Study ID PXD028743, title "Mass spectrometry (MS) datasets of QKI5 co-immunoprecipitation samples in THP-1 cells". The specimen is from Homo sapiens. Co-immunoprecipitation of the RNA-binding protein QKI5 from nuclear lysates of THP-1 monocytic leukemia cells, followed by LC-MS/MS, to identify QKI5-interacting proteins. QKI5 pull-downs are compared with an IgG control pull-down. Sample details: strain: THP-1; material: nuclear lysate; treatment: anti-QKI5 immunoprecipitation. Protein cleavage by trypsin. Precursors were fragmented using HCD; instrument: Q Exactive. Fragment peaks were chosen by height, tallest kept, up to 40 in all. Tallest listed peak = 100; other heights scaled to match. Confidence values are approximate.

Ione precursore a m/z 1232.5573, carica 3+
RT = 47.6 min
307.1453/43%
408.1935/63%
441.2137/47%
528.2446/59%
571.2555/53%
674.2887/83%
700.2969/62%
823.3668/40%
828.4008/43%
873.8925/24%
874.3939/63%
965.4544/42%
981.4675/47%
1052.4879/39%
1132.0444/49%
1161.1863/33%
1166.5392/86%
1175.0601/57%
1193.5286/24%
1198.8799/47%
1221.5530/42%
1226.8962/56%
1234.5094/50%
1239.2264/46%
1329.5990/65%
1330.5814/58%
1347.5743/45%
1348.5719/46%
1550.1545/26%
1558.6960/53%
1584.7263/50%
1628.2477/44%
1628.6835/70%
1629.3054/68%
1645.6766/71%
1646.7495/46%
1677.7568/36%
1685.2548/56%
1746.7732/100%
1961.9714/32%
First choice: TPQNSAD[-18.0106]C[+57.0215]TYNLSSTLTLTSTQYNSHKEYTC[+57.0215]K
Confidence: uncertain
Other candidates: TPQNSADC[+57.0215]T[-18.0106]YNLSSTLTLTSTQYNSHKEYTC[+57.0215]K (outside chance)
Observed mass: 3694.650 Da
Ion assignments under the best match:
ion	m/z
y2	307.15
y3	408.19
b4	441.21
b5	528.24
y4	571.26
y5	700.30
y13^2	823.37
y6	828.40
y14^2	873.89
y7	965.45
y8	1052.49
y9	1166.54
y20^2	1175.06
y31^3	1198.88
prec-NH3^3	1226.90
b11	1234.51
y10	1329.60
b12	1347.57
b12 13C	1348.57
y12	1558.70
y27^2	1584.73
y28^2	1628.25
y13-NH3	1628.68
y29^2	1685.25
y14	1746.77